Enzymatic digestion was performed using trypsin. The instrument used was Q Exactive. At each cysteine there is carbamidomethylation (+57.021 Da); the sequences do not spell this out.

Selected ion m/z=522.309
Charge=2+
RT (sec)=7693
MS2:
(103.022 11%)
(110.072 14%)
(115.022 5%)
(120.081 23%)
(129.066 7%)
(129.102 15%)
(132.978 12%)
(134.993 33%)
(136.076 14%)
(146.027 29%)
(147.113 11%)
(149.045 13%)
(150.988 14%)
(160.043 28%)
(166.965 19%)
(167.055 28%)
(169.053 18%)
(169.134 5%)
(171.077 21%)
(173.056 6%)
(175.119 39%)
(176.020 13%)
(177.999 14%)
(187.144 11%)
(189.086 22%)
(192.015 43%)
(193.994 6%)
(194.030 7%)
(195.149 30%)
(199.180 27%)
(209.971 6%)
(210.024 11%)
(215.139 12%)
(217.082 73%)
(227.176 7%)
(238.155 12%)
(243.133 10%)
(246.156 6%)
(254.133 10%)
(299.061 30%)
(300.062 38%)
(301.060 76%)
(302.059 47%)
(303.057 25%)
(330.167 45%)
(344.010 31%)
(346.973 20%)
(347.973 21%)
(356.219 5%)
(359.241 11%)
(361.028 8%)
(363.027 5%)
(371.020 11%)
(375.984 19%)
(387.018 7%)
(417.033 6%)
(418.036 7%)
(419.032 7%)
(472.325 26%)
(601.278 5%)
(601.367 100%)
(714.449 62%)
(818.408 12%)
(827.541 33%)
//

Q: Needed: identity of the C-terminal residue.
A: Arginine, symbol R.

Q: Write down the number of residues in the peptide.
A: Residue count: 9.

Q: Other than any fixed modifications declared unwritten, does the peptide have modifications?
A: No reportable modification.

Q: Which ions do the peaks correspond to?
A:
m/z 175.119: y1 +R
m/z 246.156: y2 +A
m/z 359.241: y3 +L
m/z 472.325: y4 +L
m/z 601.367: y5 +E
m/z 714.449: y6 +I
m/z 827.541: y7 +L
m/z 217.082: b2 +TD
m/z 330.167: b3 +L
m/z 189.086: a2
m/z 356.219: internal LIE

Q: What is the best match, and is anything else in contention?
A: {"TDLIELLAR": "99%"}

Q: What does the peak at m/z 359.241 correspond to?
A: The ion y3 gives the peak at m/z 359.241; it corresponds to the last 3 residues (LAR), charge 1+.